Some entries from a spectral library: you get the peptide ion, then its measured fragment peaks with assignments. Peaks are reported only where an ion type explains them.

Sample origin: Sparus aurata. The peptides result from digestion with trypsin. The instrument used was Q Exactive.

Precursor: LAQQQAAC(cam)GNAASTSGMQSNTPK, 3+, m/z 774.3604
1208.55; 47.0 [y12]
1184.54; 10.3 [b12]
1137.52; 100.0 [y11]
1120.51; 17.7 [y11-H2O isotope]
1119.51; 14.9 [y11-H2O]
1114.50; 11.8 [b11 isotope]
1113.51; 11.7 [b11]
1050.48; 47.7 [y10]
1042.47; 9.0 [b10]
949.44; 76.2 [y9]
932.42; 8.9 [y9-NH3]
931.43; 8.0 [y9-H2O]
928.43; 9.0 [b9]
871.41; 15.6 [b8]
862.41; 77.2 [y8]
845.37; 9.9 [y8-NH3]
805.39; 25.6 [y7]
711.38; 51.0 [b7]
694.35; 11.2 [b7-NH3]
674.34; 38.3 [y6]
657.32; 11.9 [y6-NH3]
640.34; 37.2 [b6]
623.31; 13.3 [b6-NH3]
569.30; 23.9 [b5]
552.28; 11.9 [b5-NH3]
551.29; 9.0 [b5-H2O]
546.29; 36.8 [y5]
459.25; 8.0 [y4]
441.24; 26.7 [b4]
403.14; 25.9 [AC(cam)GN internal]
345.21; 17.4 [y3]
332.10; 33.2 [C(cam)GN internal]
328.16; 17.4 [AQQ internal]
313.19; 39.1 [b3]
257.12; 29.9 [QQ internal]
244.16; 56.8 [y2]
243.11; 19.4 [GNA internal]
232.07; 8.9 [AC(cam) internal]
216.10; 11.1 [QS internal]
200.10; 10.8 [AQ internal]
198.09; 9.6 [QS-H2O internal]
189.09; 12.3 [ST internal]
186.09; 8.0 [NA internal]
185.13; 15.6 [b2]
172.07; 18.7 [GN internal]
171.08; 20.7 [ST-H2O internal]
161.09; 10.5 [ST-CO internal]
How sure: 0.99